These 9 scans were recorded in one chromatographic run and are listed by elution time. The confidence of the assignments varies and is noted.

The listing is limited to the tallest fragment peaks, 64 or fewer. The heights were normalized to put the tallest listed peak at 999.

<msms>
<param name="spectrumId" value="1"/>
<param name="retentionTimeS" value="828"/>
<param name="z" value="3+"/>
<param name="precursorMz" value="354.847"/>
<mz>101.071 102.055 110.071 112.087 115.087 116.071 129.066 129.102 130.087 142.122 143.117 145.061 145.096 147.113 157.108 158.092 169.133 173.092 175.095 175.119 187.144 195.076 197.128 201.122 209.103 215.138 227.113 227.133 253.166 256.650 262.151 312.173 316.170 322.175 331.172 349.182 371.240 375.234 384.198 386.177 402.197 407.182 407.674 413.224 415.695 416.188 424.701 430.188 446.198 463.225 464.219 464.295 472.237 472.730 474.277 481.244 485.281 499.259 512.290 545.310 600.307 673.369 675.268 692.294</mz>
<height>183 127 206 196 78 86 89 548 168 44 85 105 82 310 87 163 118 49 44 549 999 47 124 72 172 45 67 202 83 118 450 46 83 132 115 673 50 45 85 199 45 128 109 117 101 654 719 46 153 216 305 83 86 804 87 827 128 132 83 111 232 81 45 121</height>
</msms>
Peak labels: 175.119 (y1), 262.151 (y2), 349.182 (y3), 175.095 (y3++), 463.225 (y4), 692.294 (y6), 424.701 (y7++), 481.244 (y8++), 215.138 (b2), 371.240 (b3), 485.281 (b4), 600.307 (b5), 157.108 (y1-H2O), 158.092 (y1-NH3), 331.172 (y3-H2O), 446.198 (y4-NH3), 675.268 (y6-NH3), 415.695 (y7-H2O++), 416.188 (y7-NH3++), 472.237 (y8-H2O++), 472.730 (y8-NH3++), 197.128 (b2-H2O), 187.144 (a2), 386.177 (int RND), 499.259 (int LRND), 112.087 (imm(R-NH3))
Peptide: TLRNDNSSR - 0.80; or TIRNN(+0.98)NSSR - 0.05

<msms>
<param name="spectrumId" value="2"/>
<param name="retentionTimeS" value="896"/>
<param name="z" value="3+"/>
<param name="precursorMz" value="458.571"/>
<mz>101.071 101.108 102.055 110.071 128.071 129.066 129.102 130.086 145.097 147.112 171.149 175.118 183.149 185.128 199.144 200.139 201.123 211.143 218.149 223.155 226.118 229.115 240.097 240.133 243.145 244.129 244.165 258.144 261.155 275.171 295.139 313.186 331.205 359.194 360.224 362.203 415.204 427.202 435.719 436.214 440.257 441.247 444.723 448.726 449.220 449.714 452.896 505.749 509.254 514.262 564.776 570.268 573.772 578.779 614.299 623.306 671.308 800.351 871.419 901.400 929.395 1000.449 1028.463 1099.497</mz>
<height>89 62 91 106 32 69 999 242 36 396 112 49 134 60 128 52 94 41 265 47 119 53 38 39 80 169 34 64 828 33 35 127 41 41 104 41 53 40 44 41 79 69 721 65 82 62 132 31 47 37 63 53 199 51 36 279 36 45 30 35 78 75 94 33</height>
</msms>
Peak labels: 147.112 (y1), 218.149 (y2), 444.723 (y7++), 509.254 (y8++), 573.772 (y9++), 623.306 (y10++), 514.262 (b8++), 578.779 (b9++), 614.299 (b10++), 129.102 (y1-H2O), 130.086 (y1-NH3), 200.139 (y2-H2O), 201.123 (y2-NH3), 871.419 (y7-NH3), 435.719 (y7-H2O++), 436.214 (y7-NH3++), 211.143 (b2-NH3), 505.749 (b8-NH3++), 570.268 (b9-NH3++), 101.108 (a1), 452.896 (parent-NH3+++), 101.071 (imm(Q)), 102.055 (imm(E))
Peptide: KVEEQREQEAK - 0.70; or KVQ(+0.98)EQREQEAK - 0.20
The evidence is split between these peptides.

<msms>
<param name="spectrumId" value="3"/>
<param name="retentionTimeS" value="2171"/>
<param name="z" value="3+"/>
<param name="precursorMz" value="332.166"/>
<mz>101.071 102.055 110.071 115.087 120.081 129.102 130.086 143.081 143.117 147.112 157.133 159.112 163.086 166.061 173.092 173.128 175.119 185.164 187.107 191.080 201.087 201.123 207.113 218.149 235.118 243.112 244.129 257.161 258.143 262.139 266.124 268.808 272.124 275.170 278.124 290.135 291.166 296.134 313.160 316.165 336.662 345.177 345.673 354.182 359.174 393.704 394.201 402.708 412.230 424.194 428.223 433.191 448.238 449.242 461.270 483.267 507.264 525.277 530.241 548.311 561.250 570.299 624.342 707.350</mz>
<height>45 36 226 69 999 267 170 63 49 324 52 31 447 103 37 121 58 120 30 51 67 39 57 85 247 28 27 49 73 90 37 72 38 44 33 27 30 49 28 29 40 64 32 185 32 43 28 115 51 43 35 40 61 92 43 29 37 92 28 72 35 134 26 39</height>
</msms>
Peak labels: 147.112 (y1), 275.170 (y2), 412.230 (y3), 483.267 (y4), 570.299 (y5), 707.350 (y6), 354.182 (y6++), 402.708 (y7++), 268.808 (y7+++), 191.080 (b1), 129.102 (y1-H2O), 130.086 (y1-NH3), 257.161 (y2-H2O), 258.143 (y2-NH3), 345.177 (y6-H2O++), 345.673 (y6-NH3++), 393.704 (y7-H2O++), 394.201 (y7-NH3++), 163.086 (a1), 235.118 (int PH), 266.124 (int HQ), 278.124 (int HSA-H2O), 296.134 (int HSA), 424.194 (int SAHQ), 433.191 (int HSAH), 101.071 (imm(Q)), 110.071 (imm(H)), 120.081 (imm(F))
Peptide: (+43.01)-FPHSAHQK - 0.99

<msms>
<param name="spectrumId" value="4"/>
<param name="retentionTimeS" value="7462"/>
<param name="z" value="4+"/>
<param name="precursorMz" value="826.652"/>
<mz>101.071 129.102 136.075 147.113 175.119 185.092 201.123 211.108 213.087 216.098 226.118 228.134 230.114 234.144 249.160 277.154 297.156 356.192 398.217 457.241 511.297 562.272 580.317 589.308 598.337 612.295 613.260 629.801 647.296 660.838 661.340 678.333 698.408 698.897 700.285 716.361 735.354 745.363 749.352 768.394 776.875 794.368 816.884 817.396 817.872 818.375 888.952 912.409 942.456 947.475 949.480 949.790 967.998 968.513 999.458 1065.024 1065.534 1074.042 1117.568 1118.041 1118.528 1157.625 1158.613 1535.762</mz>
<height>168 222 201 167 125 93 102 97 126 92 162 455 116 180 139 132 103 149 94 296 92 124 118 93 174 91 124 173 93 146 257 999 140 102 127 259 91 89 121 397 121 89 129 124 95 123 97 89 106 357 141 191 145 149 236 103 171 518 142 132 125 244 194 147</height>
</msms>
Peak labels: 147.113 (y1), 234.144 (y2), 678.333 (y7), 947.475 (y10), 1157.625 (y12), 1535.762 (y16), 768.394 (y16++), 888.952 (y18++), 967.998 (y20++), 1074.042 (y22++), 716.361 (y22+++), 1117.568 (y23++), 745.363 (y23+++), 228.134 (b2), 356.192 (b3), 457.241 (b4), 129.102 (y1-H2O), 1065.024 (y22-H2O++), 1065.534 (y22-NH3++), 211.108 (b2-NH3), 185.092 (int SP), 213.087 (int PD), 216.098 (int SQ), 230.114 (int QT), 589.308 (int PSGHPL), 612.295 (int PDGTQL), 613.260 (int PDGSQQ), 101.071 (imm(Q))
Peptide: VQQTPDGSQQSPDGTQLPSGHPLPATSQGTASK via the M+1 peak - 0.90

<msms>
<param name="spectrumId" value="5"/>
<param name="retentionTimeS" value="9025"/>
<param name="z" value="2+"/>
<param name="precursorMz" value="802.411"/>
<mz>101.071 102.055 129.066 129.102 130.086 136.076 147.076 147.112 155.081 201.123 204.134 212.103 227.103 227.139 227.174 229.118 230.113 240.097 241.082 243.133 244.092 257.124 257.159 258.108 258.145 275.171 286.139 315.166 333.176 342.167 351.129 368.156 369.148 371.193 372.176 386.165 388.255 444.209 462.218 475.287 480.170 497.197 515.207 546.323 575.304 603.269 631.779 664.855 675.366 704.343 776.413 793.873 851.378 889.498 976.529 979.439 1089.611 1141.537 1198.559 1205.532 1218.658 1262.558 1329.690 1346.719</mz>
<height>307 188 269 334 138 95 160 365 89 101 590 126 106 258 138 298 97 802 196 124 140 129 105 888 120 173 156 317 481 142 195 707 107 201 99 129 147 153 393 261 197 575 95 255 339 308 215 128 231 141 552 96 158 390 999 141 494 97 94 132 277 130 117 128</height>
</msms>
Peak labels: 147.112 (y1), 275.171 (y2), 388.255 (y3), 475.287 (y4), 546.323 (y5), 675.366 (y6), 776.413 (y7), 889.498 (y8), 976.529 (y9), 1089.611 (y10), 1218.658 (y11), 1346.719 (y12), 258.108 (b2), 386.165 (b3), 515.207 (b4), 129.102 (y1-H2O), 130.086 (y1-NH3), 257.159 (y2-H2O), 258.145 (y2-NH3), 1329.690 (y12-NH3), 664.855 (y12-H2O++), 240.097 (b2-H2O), 241.082 (b2-NH3), 368.156 (b3-H2O), 497.197 (b4-H2O), 1198.559 (b11-H2O), 102.055 (a1), 230.113 (a2), 201.123 (int LS), 243.133 (int EL), 257.124 (int QQ), 371.193 (int QEL), 101.071 (imm(Q))
Peptide: EQQELSLTEASLQK - 0.99

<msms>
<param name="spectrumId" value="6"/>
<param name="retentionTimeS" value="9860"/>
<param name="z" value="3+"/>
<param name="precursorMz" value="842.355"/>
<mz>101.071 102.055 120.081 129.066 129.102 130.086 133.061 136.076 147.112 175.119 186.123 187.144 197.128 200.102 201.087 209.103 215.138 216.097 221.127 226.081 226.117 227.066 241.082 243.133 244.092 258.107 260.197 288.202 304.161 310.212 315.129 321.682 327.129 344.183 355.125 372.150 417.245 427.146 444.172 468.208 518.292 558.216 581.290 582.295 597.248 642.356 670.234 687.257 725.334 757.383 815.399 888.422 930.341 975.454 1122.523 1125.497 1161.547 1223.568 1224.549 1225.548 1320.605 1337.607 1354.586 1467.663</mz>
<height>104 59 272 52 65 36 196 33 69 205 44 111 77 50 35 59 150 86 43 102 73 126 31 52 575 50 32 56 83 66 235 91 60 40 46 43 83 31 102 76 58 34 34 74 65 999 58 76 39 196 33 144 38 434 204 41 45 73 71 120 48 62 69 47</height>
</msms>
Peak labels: 175.119 (y1), 304.161 (y2), 417.245 (y3), 642.356 (y5), 321.682 (y5++), 757.383 (y6), 888.422 (y7), 975.454 (y8), 1122.523 (y9), 1223.568 (y10), 1337.607 (y11), 244.092 (b2), 315.129 (b3), 444.172 (b4), 558.216 (b5), 687.257 (b6), 930.341 (b9), 226.081 (b2-H2O), 227.066 (b2-NH3), 427.146 (b4-NH3), 670.234 (b6-NH3), 216.097 (a2), 129.066 (int GA), 200.102 (int QA), 201.087 (int AE), 215.138 (int LE-CO), 226.117 (int PQ), 243.133 (int LE), 258.107 (int QE), 372.150 (int QEN), 101.071 (imm(Q)), 102.055 (imm(E)), 120.081 (imm(F))
Peptide: DQAENEDGAQENTFSMDPQLER via the M+1 peak - 0.90

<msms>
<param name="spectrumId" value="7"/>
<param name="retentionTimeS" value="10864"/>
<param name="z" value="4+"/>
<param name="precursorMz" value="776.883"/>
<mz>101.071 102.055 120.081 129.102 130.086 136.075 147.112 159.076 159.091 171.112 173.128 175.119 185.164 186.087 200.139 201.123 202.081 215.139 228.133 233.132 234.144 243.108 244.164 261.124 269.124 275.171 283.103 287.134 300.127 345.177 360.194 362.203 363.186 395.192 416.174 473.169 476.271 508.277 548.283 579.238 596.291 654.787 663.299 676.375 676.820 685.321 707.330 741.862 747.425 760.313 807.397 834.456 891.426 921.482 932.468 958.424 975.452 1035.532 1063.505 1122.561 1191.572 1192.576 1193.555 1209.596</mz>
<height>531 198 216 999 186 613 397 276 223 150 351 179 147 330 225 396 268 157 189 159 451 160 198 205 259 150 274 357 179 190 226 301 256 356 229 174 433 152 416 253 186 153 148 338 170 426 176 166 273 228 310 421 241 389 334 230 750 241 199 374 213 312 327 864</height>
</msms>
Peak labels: 147.112 (y1), 234.144 (y2), 363.186 (y3), 476.271 (y4), 747.425 (y7), 834.456 (y8), 921.482 (y9), 1035.532 (y10), 1122.561 (y11), 1209.596 (y12), 932.468 (y18++), 159.076 (b2), 287.134 (b3), 416.174 (b4), 579.238 (b5), 707.330 (b6), 975.452 (b9), 685.321 (b13++), 741.862 (b14++), 891.426 (b17++), 129.102 (y1-H2O), 130.086 (y1-NH3), 345.177 (y3-H2O), 1191.572 (y12-H2O), 1192.576 (y12-NH3), 596.291 (y12-H2O++), 269.124 (b3-H2O), 958.424 (b9-NH3), 171.112 (int IG), 173.128 (int IS-CO), 186.087 (int GQ), 200.139 (int NI-CO), 201.123 (int IS), 202.081 (int SN), 228.133 (int NI), 243.108 (int QN), 300.127 (int GQN), 395.192 (int PPAE), 508.277 (int PPAEI), 101.071 (imm(Q)), 102.055 (imm(E)), 136.075 (imm(Y))
Peptide: TGQEYKPGNPPAEIGQNISSNSSASILESK via the M+1 peak - 0.90

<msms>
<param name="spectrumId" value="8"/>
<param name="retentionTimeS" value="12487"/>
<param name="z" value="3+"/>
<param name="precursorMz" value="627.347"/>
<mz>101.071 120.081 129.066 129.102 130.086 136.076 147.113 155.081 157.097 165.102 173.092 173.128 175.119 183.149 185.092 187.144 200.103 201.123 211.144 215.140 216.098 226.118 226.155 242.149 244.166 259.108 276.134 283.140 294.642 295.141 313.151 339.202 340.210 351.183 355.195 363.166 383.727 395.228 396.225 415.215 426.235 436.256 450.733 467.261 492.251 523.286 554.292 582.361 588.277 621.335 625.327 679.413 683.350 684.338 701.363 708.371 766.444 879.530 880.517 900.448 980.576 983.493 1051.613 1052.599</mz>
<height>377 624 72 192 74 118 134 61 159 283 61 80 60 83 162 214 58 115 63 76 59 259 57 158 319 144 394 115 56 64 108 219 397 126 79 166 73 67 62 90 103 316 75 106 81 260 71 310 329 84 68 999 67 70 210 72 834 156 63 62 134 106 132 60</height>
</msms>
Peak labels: 147.113 (y1), 244.166 (y2), 582.361 (y5), 679.413 (y6), 340.210 (y6++), 766.444 (y7), 383.727 (y7++), 879.530 (y8), 980.576 (y9), 1051.613 (y10), 276.134 (b2), 363.166 (b3), 588.277 (b5), 701.363 (b6), 900.448 (b8), 129.102 (y1-H2O), 130.086 (y1-NH3), 226.155 (y2-H2O), 355.195 (y3-NH3), 259.108 (b2-NH3), 683.350 (b6-H2O), 684.338 (b6-NH3), 983.493 (b9-H2O), 155.081 (int AT-H2O), 157.097 (int SP-CO), 173.092 (int AT), 173.128 (int IS-CO), 183.149 (int PL-CO), 185.092 (int SP), 187.144 (int TI-CO), 200.103 (int QA), 201.123 (int IS), 211.144 (int PL), 215.140 (int TI), 216.098 (int QS), 226.118 (int PQ), 242.149 (int QI), 295.141 (int QSP-H2O), 313.151 (int QSP), 339.202 (int PQI), 395.228 (int ISPP), 426.235 (int SPQI), 436.256 (int PPLQ), 467.261 (int PQIQ), 101.071 (imm(Q)), 120.081 (imm(F))
Peptide: FQSPQIQATISPPLQPK - 0.99

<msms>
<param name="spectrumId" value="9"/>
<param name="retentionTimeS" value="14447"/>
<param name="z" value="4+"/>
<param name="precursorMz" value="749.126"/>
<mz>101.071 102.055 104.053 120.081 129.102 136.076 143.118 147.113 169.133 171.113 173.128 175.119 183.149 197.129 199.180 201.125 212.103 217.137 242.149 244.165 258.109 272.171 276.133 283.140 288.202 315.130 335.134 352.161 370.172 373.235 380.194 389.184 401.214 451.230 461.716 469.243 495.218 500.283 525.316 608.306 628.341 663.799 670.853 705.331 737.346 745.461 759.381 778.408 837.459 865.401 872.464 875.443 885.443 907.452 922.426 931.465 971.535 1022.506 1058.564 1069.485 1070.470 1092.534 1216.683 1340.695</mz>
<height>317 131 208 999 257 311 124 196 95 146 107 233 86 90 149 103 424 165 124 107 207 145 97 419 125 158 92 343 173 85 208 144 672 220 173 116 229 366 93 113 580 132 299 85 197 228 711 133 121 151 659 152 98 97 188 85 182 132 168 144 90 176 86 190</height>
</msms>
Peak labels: 175.119 (y1), 401.214 (y3), 500.283 (y4), 628.341 (y5), 759.381 (y6), 380.194 (y6++), 872.464 (y7), 971.535 (y8), 1058.564 (y9), 1340.695 (y12), 670.853 (y12++), 171.113 (b2), 778.408 (b8), 907.452 (b9), 1092.534 (b11), 143.118 (a2), 169.133 (int VP-CO), 197.129 (int VP), 212.103 (int PN), 258.109 (int EQ), 276.133 (int FQ), 283.140 (int PNA), 315.130 (int EQG), 370.172 (int PNAS), 469.243 (int PNASV), 495.218 (int PPNAD), 608.306 (int PPNADL), 101.071 (imm(Q)), 102.055 (imm(E)), 104.053 (imm(M)), 120.081 (imm(F))
Peptide: VAPPNADLEQGFQEGVPNASVIMQVPER via the M+1 peak - 0.90

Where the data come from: The biological material was derived from Homo sapiens. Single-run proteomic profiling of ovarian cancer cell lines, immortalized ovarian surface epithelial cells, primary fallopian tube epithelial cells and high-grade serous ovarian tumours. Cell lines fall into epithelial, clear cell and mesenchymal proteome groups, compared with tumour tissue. Sample conditions: material: cell line; strain: TYKNUCP. The protease here was trypsin. The data were collected using HCD fragmentation.